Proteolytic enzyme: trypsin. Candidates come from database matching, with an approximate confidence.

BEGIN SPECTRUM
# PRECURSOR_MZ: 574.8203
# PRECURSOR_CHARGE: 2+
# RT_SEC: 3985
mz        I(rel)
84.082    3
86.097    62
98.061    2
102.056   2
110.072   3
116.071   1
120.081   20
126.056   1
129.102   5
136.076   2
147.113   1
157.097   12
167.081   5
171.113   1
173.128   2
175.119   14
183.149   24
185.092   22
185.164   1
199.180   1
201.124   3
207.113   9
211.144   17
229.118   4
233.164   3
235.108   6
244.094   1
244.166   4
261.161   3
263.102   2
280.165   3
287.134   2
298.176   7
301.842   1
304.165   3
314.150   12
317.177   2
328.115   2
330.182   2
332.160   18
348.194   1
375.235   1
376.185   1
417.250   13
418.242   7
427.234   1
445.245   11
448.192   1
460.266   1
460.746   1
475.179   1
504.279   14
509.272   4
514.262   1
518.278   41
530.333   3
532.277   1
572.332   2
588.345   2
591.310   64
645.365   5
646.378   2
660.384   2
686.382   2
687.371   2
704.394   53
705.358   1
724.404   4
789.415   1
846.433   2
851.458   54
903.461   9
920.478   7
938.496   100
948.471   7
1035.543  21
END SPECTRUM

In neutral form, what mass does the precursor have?
Evaluating 2 × (m/z − 1.00728) gives 1147.626 Da.

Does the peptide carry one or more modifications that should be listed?
No modification to report.

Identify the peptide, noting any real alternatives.
1) LPSFLSSLER - 0.99

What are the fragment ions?
immonium L/I = 86.097; immonium E = 102.056; immonium F = 120.081; int. PS-CO = 157.097; int. PS-H2O = 167.081; int. LS-CO = 173.128; y1 = 175.119; a2 = 183.149; int. PS = 185.092; int. LS = 201.124; int. SF-CO = 207.113; b2 = 211.144; int. FL-CO = 233.164; int. SF = 235.108; int. FL = 261.161; b3-H2O = 280.165; y2-NH3 = 287.134; b3 = 298.176; y2 = 304.165; int. PSF-H2O = 314.150; int. SFL-H2O = 330.182; int. PSF = 332.160; int. SFL = 348.194; y3 = 417.250; b4-H2O = 427.234; b4 = 445.245; y8-H2O++ = 460.746; y4 = 504.279; y9-H2O++ = 509.272; y9++ = 518.278; int. PSFLS = 532.277; y5 = 591.310; b6 = 645.365; y6-H2O = 686.382; y6-NH3 = 687.371; y6 = 704.394; y7 = 851.458; y8-H2O = 920.478; y8 = 938.496; y9 = 1035.543